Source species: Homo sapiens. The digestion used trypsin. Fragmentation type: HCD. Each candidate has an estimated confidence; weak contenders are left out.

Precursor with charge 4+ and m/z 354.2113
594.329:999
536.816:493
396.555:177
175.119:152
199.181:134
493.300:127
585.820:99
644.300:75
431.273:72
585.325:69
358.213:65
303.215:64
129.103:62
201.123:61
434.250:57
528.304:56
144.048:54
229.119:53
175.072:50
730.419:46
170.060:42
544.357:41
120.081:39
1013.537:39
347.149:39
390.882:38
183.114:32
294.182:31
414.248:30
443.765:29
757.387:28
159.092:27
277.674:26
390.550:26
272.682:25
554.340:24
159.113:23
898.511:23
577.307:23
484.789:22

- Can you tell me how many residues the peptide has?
  12 amino acid residues.

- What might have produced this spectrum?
  IIDSVRGELQKR, probability 0.99

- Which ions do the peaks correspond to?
  175.119 -> y1; 199.181 -> a2; 201.123 -> int(ID-CO); 229.119 -> int(ID); 272.682 -> y4++; 303.215 -> y2; 358.213 -> y9+++; 396.555 -> y10+++; 414.248 -> y3-NH3; 431.273 -> y3; 434.250 -> y11+++; 443.765 -> y7++; 484.789 -> y8-NH3++; 493.300 -> y8++; 528.304 -> b5; 536.816 -> y9++; 544.357 -> y4; 585.325 -> y10-H2O++; 585.820 -> y10-NH3++; 594.329 -> y10++; 730.419 -> y6

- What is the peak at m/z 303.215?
  That peak, m/z 303.215, is y2: the last 2 residues (KR), charge 1+.

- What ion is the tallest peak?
  Peak at m/z 594.329, assigned y10++: the last 10 residues (DSVRGELQKR), charge 2+.

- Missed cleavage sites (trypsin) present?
  It contains 2, located after R6 and K11.

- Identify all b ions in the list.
  b5.